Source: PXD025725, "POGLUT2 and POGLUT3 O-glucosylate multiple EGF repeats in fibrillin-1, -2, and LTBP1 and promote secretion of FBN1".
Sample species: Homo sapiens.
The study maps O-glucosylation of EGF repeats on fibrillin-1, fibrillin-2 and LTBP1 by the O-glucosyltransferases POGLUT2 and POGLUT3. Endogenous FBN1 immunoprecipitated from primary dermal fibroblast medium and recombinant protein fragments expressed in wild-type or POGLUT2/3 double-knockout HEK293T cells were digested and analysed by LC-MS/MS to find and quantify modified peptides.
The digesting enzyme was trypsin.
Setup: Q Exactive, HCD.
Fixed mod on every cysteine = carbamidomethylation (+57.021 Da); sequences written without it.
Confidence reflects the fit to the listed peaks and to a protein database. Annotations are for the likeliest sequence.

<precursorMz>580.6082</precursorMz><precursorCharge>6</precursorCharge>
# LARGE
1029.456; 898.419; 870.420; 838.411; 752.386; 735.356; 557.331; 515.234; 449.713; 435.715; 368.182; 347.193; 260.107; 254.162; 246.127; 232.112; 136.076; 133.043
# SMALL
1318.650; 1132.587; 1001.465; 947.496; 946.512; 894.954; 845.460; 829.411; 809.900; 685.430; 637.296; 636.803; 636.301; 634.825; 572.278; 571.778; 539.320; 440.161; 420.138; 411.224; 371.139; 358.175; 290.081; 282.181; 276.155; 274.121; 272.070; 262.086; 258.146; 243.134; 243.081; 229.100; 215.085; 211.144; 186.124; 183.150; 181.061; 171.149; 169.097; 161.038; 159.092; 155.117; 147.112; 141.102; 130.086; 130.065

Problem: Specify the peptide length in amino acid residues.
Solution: 30 amino acid residues.

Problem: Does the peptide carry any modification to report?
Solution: Yes, as follows: deamidation on N17.

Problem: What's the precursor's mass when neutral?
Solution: It comes to 3477.606 Da, via (m/z − 1.00728) × 6.

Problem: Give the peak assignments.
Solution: 147.11 [y1], 276.16 [y2], 347.19 [y3], 557.33 [y5], 685.43 [y6], 845.46 [y7], 946.51 [y8], 1132.59 [y9], 1318.65 [y11], 752.39 [y13(2+)], 809.90 [y14(2+)], 838.41 [y15(2+)], 894.95 [y16(2+)], 254.16 [b2], 735.36 [b7], 368.18 [b7(2+)], 898.42 [b8], 449.71 [b8(2+)], 1029.46 [b9], 515.23 [b9(2+)], 571.78 [b10(2+)], 636.30 [b11(2+)], 130.09 [y1-NH3], 258.15 [y2-H2O], 539.32 [y5-H2O], 829.41 [y15-H2O(2+)], 870.42 [a8], 1001.47 [a9], 183.15 [int PI-CO], 186.12 [int GK], 211.14 [int PI], 232.11 [int CV-CO], 243.13 [int LE], 246.13 [int CL-CO], 260.11 [int CV], 262.09 [int TC], 272.07 [int EC-H2O], 274.12 [int CL], 282.18 [int PIA], 290.08 [int EC], 358.18 [int GN(+0.98)GK], 411.22 [int PIAE], 420.14 [int CVC], 133.04 [immonium C(cam)], 136.08 [immonium Y], 159.09 [immonium W]

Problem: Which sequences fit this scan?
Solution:
* RPHETGGYMLECVCLGN(+0.98)GKGEWTCKPIAEK [secure, 98%]

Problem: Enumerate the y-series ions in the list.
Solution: y1, y2, y3, y5, y6, y7, y8, y9, y11, y13, y14, y15 and y16.

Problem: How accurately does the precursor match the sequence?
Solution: Theory gives m/z 580.6062; the error is then +3.4 ppm.

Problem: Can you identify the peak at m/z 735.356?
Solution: m/z: 735.356 | Ion: b7 | Description: the first 7 residues (RPHETGG), charge 1+

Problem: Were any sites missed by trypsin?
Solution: Missed cleavages: 1; C-terminal to K19.